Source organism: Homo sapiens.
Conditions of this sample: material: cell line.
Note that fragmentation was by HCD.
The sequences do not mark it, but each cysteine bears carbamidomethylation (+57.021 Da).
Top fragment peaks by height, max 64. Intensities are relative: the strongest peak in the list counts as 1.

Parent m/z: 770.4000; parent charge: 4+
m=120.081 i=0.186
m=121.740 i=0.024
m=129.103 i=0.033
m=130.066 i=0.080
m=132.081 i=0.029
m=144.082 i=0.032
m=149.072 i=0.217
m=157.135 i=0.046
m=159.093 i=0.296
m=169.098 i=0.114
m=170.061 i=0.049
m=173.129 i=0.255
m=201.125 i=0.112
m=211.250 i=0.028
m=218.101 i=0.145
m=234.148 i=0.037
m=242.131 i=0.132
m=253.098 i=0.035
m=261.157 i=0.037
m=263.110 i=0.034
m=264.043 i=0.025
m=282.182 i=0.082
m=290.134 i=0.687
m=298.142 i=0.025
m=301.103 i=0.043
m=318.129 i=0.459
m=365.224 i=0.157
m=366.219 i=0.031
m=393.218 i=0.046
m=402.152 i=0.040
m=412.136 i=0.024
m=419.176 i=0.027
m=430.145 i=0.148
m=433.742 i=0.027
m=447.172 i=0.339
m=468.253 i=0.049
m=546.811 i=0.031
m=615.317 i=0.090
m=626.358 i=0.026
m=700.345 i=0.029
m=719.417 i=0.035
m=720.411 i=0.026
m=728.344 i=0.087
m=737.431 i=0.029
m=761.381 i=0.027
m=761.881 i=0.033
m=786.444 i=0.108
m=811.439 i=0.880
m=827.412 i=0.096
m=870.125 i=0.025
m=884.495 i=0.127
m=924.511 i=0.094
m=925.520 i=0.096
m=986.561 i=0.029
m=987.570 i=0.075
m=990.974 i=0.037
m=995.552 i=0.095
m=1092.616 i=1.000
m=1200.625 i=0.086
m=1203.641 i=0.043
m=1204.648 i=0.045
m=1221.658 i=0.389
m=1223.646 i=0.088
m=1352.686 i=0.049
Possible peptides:
- MVINVRDYPQVPKWMEPAIPVFSFSK, fairly high, 90%
Elemental formula: C145H220N34O36S2 | Precursor error: -5.3 ppm | Backbone bonds with an ion: 9 of 25 | Protein's organism: Homo sapiens | Observed mass: 3077.571 Da
Peak labels:
mz,ion
120.081,Imm-F
129.103,y1-18
159.093,Imm-W
169.098,PA internal
234.148,y2
282.182,PAI internal
290.134,WM-28 internal
298.142,EPA internal
318.129,WM internal
447.172,WME internal
468.253,y4
546.811,y10(2+)
615.317,y5
761.381,y13-17(2+)
761.881,y13-17(2+) 13C
811.439,y7
924.511,y8
925.520,y8 13C
995.552,y9
1092.616,y10
1203.641,y11-18
1204.648,y11-17
1221.658,y11
1223.646,b21-18(2+)
1352.686,y12